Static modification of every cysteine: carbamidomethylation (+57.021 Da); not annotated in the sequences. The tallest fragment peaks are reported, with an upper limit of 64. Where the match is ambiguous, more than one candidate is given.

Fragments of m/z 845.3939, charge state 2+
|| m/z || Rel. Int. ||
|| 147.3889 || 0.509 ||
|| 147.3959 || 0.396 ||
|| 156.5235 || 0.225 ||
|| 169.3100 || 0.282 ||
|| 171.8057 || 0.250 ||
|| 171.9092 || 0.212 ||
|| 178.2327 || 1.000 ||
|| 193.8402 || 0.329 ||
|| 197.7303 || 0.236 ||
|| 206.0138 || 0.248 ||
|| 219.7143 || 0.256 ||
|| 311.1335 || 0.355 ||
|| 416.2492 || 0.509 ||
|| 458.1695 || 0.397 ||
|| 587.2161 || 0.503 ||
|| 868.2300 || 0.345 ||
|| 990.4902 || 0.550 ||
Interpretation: [Gln->pyro-Glu]-QAAGM[Oxidation]EIVMQESPTAK (confidence 0.90)
Chemical formula: C70H116N18O26S2 | Calculated mass: 1688.7750 Da | Mass error: -1.0 ppm | Intensity explained: 35% | Backbone bonds with an ion: 5 of 15 | From protein: Protein FAM98A (LOC113505056, A0A7E5WRW4) | Position in protein: 129-144 | Residues whose order the peaks leave open: Q1-G4, V8-S12, P13-K16
Marked peaks: {"416.2492": "y4", "990.4902": "y9", "311.1335": "b4", "458.1695": "b5", "587.2161": "b6"}

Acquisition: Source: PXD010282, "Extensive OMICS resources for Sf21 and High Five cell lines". Organisms in this study: Spodoptera frugiperda and Trichoplusia ni. Conditions of this sample: strain: High Five; material: cells; extract: tryptic peptides, high pH reversed-phase prefractionated; method: MaxQuant Andromeda peak list, HCD FTMS. Digestion enzyme: trypsin. Fragment peaks have been charge-reduced to 1+ wherever their charge could be determined.